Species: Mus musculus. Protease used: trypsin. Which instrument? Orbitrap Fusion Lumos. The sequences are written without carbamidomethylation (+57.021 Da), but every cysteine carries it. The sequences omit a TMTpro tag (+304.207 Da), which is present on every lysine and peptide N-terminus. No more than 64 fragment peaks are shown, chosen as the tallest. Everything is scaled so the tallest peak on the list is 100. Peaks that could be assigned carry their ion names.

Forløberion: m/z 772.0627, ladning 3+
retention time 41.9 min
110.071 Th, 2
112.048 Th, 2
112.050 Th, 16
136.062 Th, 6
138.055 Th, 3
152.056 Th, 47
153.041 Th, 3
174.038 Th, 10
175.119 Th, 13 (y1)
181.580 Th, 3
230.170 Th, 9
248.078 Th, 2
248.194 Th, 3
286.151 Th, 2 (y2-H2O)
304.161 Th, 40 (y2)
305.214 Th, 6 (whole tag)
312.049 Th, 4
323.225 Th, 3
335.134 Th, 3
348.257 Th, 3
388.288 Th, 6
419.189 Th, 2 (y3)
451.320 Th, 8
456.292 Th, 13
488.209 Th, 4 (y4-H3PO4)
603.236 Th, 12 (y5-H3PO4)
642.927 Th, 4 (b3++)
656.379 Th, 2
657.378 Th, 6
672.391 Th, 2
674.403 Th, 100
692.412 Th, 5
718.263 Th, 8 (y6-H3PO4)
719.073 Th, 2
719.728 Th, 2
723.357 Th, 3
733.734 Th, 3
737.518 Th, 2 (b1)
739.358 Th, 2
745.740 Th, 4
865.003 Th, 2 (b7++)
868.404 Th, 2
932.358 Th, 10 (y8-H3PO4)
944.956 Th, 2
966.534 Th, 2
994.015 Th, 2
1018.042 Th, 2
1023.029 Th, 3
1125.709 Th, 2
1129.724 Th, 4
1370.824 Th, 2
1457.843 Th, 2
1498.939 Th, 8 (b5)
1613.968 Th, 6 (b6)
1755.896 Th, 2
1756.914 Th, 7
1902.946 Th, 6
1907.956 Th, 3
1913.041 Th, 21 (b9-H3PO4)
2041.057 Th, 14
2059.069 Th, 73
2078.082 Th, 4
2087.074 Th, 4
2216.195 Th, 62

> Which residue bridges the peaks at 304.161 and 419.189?
Gap: 115.028 | Match: aspartate (D) | Residue mass: 115.027

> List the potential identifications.
KKDVDDDS[+79.9663]DER [0.99]